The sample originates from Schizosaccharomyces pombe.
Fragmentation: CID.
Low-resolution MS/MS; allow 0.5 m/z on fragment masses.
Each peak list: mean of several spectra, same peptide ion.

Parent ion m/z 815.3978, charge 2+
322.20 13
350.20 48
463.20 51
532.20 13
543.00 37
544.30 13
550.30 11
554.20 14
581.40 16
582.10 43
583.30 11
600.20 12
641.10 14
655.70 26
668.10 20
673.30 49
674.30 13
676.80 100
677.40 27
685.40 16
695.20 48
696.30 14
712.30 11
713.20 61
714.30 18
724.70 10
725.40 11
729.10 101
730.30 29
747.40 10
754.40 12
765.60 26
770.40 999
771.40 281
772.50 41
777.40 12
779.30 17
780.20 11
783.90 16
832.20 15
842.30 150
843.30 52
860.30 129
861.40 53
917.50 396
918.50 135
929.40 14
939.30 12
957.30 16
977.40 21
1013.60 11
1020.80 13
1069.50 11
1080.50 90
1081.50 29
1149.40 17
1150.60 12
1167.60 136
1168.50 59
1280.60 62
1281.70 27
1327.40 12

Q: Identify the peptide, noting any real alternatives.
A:
* YWLSYFPPLC(cam)QR (99%)

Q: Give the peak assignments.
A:
350.20 → b(2)
673.30 → y(5)
674.30 → y(5) 13C
695.20 → b(5)-H2O
696.30 → b(5)-H2O 13C
713.20 → b(5)
714.30 → b(5) 13C
770.40 → y(6)
771.40 → y(6) 13C
842.30 → b(6)-H2O
843.30 → b(6)-H2O 13C
860.30 → b(6)
861.40 → b(6) 13C
917.50 → y(7)
918.50 → y(7) 13C
1080.50 → y(8)
1081.50 → y(8) 13C
1167.60 → b(9) or y(9)
1280.60 → y(10)
1281.70 → y(10) 13C

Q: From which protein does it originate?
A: Putative leucine--tRNA ligase, cytoplasmic (lrs1, Q10490), residues 201 to 212.